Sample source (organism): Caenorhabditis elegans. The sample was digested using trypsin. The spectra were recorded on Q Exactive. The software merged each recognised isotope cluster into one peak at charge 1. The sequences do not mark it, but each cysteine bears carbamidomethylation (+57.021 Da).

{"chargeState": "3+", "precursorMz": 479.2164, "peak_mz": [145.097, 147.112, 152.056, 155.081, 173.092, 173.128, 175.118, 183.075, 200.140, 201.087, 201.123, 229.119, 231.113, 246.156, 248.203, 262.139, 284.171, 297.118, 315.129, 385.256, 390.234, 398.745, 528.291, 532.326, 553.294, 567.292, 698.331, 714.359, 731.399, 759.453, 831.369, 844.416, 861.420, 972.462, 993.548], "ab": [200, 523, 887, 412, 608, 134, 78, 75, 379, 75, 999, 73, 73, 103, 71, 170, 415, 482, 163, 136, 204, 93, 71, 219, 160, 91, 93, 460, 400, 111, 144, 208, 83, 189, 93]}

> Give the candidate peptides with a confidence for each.
EANMEFGELMHK (very strong)

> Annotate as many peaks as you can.
mz,ion
147.112,y1
284.171,y2
528.291,y4
714.359,y6
861.420,y7
201.087,b2
315.129,b3
972.462,y8-H2O
183.075,b2-H2O
297.118,b3-H2O
173.092,a2

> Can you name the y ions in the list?
y1, y2, y4, y6 and y7.

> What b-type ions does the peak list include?
b2 and b3.